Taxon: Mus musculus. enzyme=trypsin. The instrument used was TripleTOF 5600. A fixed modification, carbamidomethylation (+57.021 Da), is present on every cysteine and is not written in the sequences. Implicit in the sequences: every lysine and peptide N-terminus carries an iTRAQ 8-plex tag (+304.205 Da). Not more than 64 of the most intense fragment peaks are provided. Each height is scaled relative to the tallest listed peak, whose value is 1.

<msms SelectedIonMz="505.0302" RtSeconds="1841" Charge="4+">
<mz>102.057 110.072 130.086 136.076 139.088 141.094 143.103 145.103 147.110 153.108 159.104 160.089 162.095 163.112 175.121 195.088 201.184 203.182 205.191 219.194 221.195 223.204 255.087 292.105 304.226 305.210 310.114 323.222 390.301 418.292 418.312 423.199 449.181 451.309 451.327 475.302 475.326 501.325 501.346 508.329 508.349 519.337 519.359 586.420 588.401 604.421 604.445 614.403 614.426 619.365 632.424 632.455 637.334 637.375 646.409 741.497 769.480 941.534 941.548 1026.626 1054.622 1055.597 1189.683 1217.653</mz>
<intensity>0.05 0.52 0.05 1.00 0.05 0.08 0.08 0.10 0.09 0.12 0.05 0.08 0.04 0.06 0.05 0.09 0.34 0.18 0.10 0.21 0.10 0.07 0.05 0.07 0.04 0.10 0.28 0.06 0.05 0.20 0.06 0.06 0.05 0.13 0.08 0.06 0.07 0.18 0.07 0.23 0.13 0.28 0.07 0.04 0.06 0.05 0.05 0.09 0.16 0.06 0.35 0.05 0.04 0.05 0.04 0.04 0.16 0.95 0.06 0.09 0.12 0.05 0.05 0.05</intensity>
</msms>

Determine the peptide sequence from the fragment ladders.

The precursor's neutral mass is 2016.092 Da, given m/z 505.0302 and charge 4+.

We read the y series from the C-terminus, starting from water plus a proton (19.018):
y1 451.309: +432.291 = K(+304.21)
y2 508.349: +57.040 = G
y3 637.375: +129.026 = E
Gap from the last y ion to MH+: 1379.72 = a stretch of undetermined residues

b ladder, read from the N-terminal end, beginning with a proton (1.007):
b1 418.292: +417.285 = L/I with the terminal +304.21
b2 519.337: +101.045 = T
b3 632.424: +113.087 = L/I
b4 769.480: +137.056 = H
b6 941.534: +172.054 = perhaps D + G (order unknown)
b7 1054.622: +113.088 = L/I

Across the two ladders, b 1054.622 to the complement of y 637.375: 326.11 = a mass that would fit Y + Y

Combined: LTLH<172.054>L<326.11>EGK. These steps give only the mass of each gap. Leu and Ile weigh the same, so both are written L.

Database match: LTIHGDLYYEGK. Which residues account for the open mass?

The gap of 172.054 is GD, calculated 172.048.
The gap of 326.11 is YY, calculated 326.127.
Calculated mass 2016.114 Da; observed 2016.092 Da.

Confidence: secure, 99%
Fragment assignments: {"451.309": "y1", "508.349": "y2", "637.375": "y3", "418.292": "b1", "519.337": "b2", "632.424": "b3", "769.480": "b4", "941.534": "b6", "1054.622": "b7", "1217.653": "b8", "619.365": "y3-H2O", "501.325": "b2-H2O", "614.426": "b3-H2O", "390.301": "a1", "604.445": "a3", "1189.683": "a8", "310.114": "int HGD", "110.072": "imm(H)", "136.076": "imm(Y)", "305.210": "cleaved tag"}